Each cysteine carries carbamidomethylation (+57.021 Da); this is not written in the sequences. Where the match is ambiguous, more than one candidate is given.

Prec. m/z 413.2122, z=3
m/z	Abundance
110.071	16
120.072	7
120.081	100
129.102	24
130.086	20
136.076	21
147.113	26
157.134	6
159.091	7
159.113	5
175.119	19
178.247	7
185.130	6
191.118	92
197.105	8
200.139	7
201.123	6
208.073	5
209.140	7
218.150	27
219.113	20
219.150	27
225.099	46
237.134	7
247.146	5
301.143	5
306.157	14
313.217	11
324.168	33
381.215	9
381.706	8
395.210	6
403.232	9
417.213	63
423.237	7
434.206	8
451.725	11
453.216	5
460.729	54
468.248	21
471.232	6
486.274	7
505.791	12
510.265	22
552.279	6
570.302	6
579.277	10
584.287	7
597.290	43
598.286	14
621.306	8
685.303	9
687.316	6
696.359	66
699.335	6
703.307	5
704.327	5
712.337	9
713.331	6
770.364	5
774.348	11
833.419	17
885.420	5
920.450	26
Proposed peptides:
#1 AFVSHVESYAK | 99%
Mods: none; Error: +0.7 ppm; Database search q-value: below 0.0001
Interpreted peaks: imm. H at 110.07; imm. F at 120.08; y1-H2O+ at 129.10; y1-NH3+ at 130.09; imm. Y at 136.08; y1+ at 147.11; a2+ at 191.12; internal SH-CO at 197.11; y2-H2O+ at 200.14; y2-NH3+ at 201.12; internal HV-CO at 209.14; y2+ at 218.15; b2+ at 219.11; internal FV-CO at 219.15; internal SH at 225.10; internal HV at 237.13; internal FV at 247.15; internal VSH-H2O at 306.16; internal VSH at 324.17; y3+ at 381.22; y7++ at 417.21; internal VSHV at 423.24; y8-H2O++ at 451.73; y8++ at 460.73; y4+ at 468.25; y9++ at 510.27; y5-H2O+ at 579.28; y5+ at 597.29; y6+ at 696.36; y7+ at 833.42; y8+ at 920.45

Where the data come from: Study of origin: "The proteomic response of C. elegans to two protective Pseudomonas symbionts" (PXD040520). Species sampled: Caenorhabditis elegans. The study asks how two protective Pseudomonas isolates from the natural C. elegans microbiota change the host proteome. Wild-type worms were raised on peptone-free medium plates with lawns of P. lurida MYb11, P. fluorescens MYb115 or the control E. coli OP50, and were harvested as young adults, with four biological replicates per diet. Experimental condition: material: whole body; genotype: wild type; treatment: Escherichia coli OP50 (control); time: 12 h post L4 (young adult); medium: peptone-free medium plates. The protease used was trypsin. Spectra were recorded on Orbitrap Fusion Lumos using HCD fragmentation.